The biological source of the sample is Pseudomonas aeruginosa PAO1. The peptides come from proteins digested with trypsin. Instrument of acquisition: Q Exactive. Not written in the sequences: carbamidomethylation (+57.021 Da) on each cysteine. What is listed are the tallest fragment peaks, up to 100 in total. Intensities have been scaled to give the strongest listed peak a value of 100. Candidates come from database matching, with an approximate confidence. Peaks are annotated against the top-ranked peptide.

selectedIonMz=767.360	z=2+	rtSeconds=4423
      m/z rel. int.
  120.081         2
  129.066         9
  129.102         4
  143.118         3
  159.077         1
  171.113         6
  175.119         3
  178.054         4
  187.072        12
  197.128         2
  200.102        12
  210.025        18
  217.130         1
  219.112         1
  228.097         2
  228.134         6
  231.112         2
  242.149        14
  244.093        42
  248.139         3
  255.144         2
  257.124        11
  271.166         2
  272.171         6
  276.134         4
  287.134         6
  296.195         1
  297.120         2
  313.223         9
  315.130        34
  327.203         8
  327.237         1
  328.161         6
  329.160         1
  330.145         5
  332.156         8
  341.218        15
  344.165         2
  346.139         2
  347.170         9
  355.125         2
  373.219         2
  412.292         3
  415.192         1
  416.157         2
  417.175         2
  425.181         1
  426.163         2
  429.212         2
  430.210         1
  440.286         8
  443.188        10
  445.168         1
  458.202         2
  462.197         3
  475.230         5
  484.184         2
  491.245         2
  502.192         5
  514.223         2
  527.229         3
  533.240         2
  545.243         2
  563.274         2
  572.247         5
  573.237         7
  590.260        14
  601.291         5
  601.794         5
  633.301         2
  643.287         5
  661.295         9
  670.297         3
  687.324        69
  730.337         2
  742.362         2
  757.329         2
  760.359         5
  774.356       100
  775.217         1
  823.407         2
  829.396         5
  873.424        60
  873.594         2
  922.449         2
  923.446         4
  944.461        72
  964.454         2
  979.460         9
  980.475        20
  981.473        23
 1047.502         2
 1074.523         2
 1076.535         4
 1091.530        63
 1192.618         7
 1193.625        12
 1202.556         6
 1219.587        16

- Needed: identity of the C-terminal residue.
  It is arginine (R).

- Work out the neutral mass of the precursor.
  Applying (m/z − 1.00728) × 2 yields 1532.705 Da.

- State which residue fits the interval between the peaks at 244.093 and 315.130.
  The match is alanine (A): gap 71.037, residue mass 71.037.

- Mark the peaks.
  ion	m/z
y1 +R	175.119
y2 +P	272.171
y3 +T	373.219
y6 +PGC	687.324
y7 +S	774.356
y8 +V	873.424
y10 +FA	1091.530
y11 +Q	1219.587
b2 +DA	187.072
b3 +G	244.093
b4 +A	315.130
b5 +Q	443.188
b6 +F	590.260
b7 +A	661.295
b8 +V	760.359
y2-NH3	255.144
y6-NH3	670.297
y7-NH3	757.329
y11-NH3	1202.556
y11-H2O 2+	601.291
b4-H2O	297.120
b5-H2O	425.181
b5-NH3	426.163
b6-H2O	572.247
b7-H2O	643.287
a2	159.077
a4	287.134
a5	415.192
a7	633.301
internal-AG	129.066
internal-AQ	200.102
internal-FA	219.112
internal-QF-CO	248.139
internal-GAQ	257.124
internal-QF	276.134
internal-AGAQ	328.161
internal-AQF	347.170
internal-PGCT	416.157
F immonium	120.081
y11-H2O 2+ isotope	601.794

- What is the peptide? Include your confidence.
  DAGAQFAVSPGCTPR [very strong, 99%]
Probable second peptide in the scan: LGAVVIGTATSASGAEK [z=2] - b2 171.113, b3 242.149, b4 341.218, b5 440.286, y5 491.245, y10 922.449